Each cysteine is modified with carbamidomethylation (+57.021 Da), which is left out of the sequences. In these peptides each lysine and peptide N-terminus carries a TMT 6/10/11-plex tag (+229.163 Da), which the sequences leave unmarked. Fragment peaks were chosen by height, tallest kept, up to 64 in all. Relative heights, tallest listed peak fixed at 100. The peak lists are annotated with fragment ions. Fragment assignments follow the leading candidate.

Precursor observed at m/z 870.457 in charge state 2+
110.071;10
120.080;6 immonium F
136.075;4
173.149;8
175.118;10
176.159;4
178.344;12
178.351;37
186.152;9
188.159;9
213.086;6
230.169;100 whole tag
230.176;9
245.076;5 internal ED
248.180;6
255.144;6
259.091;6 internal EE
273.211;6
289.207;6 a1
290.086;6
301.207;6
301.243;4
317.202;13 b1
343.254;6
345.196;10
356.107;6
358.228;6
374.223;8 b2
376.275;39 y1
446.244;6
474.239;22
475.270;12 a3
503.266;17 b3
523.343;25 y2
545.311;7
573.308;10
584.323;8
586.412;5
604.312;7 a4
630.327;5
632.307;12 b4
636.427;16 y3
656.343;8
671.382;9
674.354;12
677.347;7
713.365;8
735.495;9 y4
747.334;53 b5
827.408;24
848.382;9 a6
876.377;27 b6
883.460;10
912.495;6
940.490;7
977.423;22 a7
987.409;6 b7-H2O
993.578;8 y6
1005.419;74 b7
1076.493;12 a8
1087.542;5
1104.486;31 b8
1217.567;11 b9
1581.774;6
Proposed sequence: SGEEDEEVLFK 99%
Calculated mass: 1738.9031 Da
Source protein: E3 SUMO-protein ligase RanBP2 (Ranbp2, Q9ERU9)
Measured neutral mass: 1738.899 Da
Order taken from the database: none

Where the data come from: Species listed for the study: Homo sapiens and Mus musculus. Cryo-pulverized tumors lysed in 8M urea, LysC/trypsin digested, TMT11 labelled, high-pH RP fractionated (96 to 25 fractions); Fe-NTA phosphopeptide enrichment; Easy-nLC 1200 with Orbitrap Fusion Lumos, HCD. Conditions of this sample: material: patient-derived xenograft tumor; clinical group: ER-positive breast cancer; fraction: 05. Digestion enzyme: trypsin. The fragmentation method was HCD.